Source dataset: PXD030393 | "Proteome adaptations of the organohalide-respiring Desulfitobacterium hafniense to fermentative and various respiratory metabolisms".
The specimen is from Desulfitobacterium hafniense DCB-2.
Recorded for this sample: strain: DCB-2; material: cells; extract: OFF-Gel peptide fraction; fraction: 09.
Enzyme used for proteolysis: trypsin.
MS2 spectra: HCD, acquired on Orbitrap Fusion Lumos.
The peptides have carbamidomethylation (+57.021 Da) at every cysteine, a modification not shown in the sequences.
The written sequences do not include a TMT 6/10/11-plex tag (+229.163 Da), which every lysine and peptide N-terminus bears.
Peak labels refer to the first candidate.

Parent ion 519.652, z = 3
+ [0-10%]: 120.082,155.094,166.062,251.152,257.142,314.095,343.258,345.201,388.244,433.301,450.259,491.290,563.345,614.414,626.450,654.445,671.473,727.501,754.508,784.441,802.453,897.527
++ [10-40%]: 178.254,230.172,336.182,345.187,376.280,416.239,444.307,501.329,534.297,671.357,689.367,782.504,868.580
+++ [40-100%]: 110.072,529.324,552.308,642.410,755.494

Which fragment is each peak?
110.07: Imm-H
230.17: cleaved tag
314.10: H(ox)C internal
345.19: y3++
345.20: b1
376.28: y1
388.24: a2
416.24: b2
501.33: a3
529.32: b3
614.41: a4
642.41: b4
671.36: y3-H2O
689.37: y3
727.50: a5
755.49: b5
784.44: y4-H2O
802.45: y4
868.58: b6

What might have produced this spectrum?
DALILLH(ox)CK (0.90)

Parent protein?
Rhodanese domain protein (Dhaf_1225, B8G167), residues 119 to 127.